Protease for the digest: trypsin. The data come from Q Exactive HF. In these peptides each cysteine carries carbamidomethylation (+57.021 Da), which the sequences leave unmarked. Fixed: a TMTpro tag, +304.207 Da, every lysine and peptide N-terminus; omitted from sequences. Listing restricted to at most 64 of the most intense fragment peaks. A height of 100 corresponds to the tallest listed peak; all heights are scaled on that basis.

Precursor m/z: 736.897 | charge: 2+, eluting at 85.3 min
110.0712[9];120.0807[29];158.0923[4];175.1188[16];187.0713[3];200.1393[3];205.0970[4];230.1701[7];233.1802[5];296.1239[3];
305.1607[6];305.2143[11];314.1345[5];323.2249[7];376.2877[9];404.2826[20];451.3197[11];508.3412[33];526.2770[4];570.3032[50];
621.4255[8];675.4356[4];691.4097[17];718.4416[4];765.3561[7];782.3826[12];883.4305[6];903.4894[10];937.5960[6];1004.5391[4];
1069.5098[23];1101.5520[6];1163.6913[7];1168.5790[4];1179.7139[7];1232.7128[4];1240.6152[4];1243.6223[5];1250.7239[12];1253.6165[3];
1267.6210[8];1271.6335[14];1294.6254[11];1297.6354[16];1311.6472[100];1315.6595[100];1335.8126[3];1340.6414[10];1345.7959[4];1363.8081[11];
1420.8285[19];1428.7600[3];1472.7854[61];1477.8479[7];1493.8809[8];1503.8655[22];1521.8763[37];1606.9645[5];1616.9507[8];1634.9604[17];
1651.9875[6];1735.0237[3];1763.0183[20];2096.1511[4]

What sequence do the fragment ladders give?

The neutral mass calculated from the precursor m/z 736.897 and charge 2+ is 1471.779 Da.

For the y series, read from the C-terminus and start from water plus a proton (19.018):
y1 175.1188: +156.1010 = R
y(n) 570.3032: +395.1844 = a gap that this step does not resolve
y(n) 782.3826: +212.0794 = a mass that would fit D + P
y(n) 883.4305: +101.0479 = T
y(n) 1069.5098: +186.0793 = W
Subtracting the last y ion from MH+: 403.28 = V with the terminal +304.21

Series: b; read from: N-terminus; start: a proton (1.007):
b1 404.2826: +403.2753 = V with the terminal +304.21
b3 691.4097: +287.1271 = a mass that would fit M + R, or T + W
b5 903.4894: +212.0797 = a mass that would fit D + P
b6 1004.5391: +101.0497 = T
Remaining mass between the last b ion and MH+ - H2O: 450.24 = a gap that this step does not resolve

b 1004.5391 plus y 175.1188 differs from the neutral mass plus two protons by 294.14 = a gap consistent with F + F

Sequence with mass gaps: VWT[212.0797 Da]T[294.14 Da]R.

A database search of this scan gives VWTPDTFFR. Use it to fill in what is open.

212.0797 Da is PD, whose residues add up to 212.080.
294.14 Da is FF, whose residues add up to 294.137.
Peptide mass: 1471.778 Da (calculated).

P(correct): 99%
Assigned peaks: immonium F at 120.08, y1-NH3 at 158.09, y1 at 175.12, int(TPD-H2O) at 296.12, y2-NH3 at 305.16, whole tag at 305.21, int(TPD) at 314.13, a1 at 376.29, b1 at 404.28, y4 at 570.30, b3 at 691.41, y6-NH3 at 765.36, y6 at 782.38, y7 at 883.43, b5 at 903.49, b6 at 1004.54, y8 at 1069.51, p at 1472.79